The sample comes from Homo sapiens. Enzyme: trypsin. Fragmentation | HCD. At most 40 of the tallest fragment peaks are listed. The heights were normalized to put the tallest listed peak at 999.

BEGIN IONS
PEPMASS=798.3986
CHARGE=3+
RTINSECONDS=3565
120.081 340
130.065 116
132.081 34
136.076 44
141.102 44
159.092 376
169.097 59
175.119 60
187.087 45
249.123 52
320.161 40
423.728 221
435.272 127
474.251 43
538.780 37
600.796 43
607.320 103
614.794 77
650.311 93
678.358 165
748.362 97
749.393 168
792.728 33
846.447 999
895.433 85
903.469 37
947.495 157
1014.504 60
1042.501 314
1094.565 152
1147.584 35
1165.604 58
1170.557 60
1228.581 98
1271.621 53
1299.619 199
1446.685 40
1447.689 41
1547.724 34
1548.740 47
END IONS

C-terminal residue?
Arginine [R].

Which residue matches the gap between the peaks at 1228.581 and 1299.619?
It works out to 71.038, which fits alanine (A) (residue mass 71.037).

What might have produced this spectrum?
{"AYLREDFFWAFTPAAGDFIR": "almost certain, 99%"}

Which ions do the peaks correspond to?
120.081 -> immonium F; 136.076 -> immonium Y; 141.102 -> internal PA-CO; 159.092 -> immonium W; 169.097 -> internal PA; 175.119 -> y1; 249.123 -> internal FT; 320.161 -> internal AFT; 423.728 -> y8++; 435.272 -> y3; 474.251 -> y9++; 538.780 -> y10-H2O++; 607.320 -> y5; 614.794 -> b9++; 650.311 -> b10++; 678.358 -> y6; 748.362 -> b6; 749.393 -> y7; 792.728 -> precursor-NH3+++; 846.447 -> y8; 895.433 -> b7; 947.495 -> y9; 1014.504 -> a8; 1042.501 -> b8; 1094.565 -> y10; 1147.584 -> y11-H2O; 1165.604 -> y11; 1228.581 -> b9; 1271.621 -> a10; 1299.619 -> b10; 1446.685 -> b11; 1447.689 -> b11 iso1; 1547.724 -> b12; 1548.740 -> b12 iso1